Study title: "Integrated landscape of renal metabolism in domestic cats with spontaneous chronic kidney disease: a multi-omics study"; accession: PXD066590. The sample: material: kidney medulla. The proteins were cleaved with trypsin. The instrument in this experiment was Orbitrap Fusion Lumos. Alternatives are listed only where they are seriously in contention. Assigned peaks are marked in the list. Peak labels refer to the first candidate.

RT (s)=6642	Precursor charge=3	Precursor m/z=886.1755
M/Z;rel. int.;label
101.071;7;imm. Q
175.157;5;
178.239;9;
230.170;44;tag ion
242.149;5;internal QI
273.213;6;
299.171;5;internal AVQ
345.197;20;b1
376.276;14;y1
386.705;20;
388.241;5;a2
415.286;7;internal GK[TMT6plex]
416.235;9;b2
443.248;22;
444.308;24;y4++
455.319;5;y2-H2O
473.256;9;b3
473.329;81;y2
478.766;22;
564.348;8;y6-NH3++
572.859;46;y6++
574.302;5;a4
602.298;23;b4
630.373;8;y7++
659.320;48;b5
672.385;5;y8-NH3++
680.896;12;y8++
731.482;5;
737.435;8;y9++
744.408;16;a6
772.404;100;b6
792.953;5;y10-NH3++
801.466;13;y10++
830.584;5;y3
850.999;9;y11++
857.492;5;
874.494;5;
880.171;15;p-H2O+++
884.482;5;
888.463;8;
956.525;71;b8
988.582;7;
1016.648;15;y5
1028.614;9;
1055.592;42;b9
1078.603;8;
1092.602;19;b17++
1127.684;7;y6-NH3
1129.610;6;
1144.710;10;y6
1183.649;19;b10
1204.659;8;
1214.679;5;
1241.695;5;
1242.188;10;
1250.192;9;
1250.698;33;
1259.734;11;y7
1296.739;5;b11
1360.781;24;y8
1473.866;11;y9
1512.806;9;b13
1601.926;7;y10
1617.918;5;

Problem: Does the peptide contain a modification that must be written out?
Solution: Yes, namely a TMT 6/10/11-plex tag on the N-terminus, a TMT 6/10/11-plex tag on K17 and a TMT 6/10/11-plex tag on K19.

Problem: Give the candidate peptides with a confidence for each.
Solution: [TMT6plex]-DAGEGLLAVQITDQEGK[TMT6plex]PK[TMT6plex] (high, 99%)

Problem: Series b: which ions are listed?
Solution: b1, b2, b3, b4, b5, b6, b8, b9, b10, b11, b13 and b17.

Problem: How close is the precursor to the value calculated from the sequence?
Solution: The calculated m/z equals 886.1757; accordingly, the error equals -0.2 ppm.